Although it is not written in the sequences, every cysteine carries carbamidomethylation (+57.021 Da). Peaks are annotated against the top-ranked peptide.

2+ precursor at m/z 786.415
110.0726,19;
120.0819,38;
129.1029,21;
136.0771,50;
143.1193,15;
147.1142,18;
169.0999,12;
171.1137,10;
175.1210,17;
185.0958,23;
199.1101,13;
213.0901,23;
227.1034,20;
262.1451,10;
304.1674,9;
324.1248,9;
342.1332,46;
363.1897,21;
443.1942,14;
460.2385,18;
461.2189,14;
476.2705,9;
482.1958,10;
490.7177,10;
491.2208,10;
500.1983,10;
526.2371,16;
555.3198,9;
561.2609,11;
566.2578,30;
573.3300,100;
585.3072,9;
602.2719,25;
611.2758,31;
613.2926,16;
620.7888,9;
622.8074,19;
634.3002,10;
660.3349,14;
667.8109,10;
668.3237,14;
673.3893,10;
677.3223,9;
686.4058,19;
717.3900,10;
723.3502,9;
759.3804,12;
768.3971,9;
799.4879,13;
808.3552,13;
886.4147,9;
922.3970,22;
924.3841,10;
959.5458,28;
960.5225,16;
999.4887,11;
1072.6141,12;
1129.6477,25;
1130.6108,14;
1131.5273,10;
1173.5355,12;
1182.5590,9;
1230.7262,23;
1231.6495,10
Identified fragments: 129.1029 y1-18, 147.1142 y1, 185.0958 a2, 213.0901 b2, 262.1451 y2, 324.1248 b3-18, 342.1332 b3, 363.1897 y3, 476.2705 y4, 482.1958 b5-18, 500.1983 b5, 555.3198 y5-18, 573.3300 y5, 613.2926 b6, 686.4058 y6, 799.4879 y7, 886.4147 b8, 959.5458 y8, 999.4887 b9, 1072.6141 y9, 1129.6477 y10
Ranked matches: {"DPETGLCLLPLTDK": "99%"}
Bond coverage: 12 of 13
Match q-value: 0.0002
Protein's organism: Homo sapiens
Neutral mass: 1570.815 Da
Specificity: one end was not made by the enzyme
Order not fixed by the main ion series: D1-P2

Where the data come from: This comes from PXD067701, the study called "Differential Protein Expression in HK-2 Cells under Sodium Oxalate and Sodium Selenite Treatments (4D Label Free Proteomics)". Sample: Homo sapiens. Recorded for this sample: strain: HK-2; material: cells. The proteins had been digested by trypsin. Fragmentation was carried out by HCD, with Q Exactive as the instrument.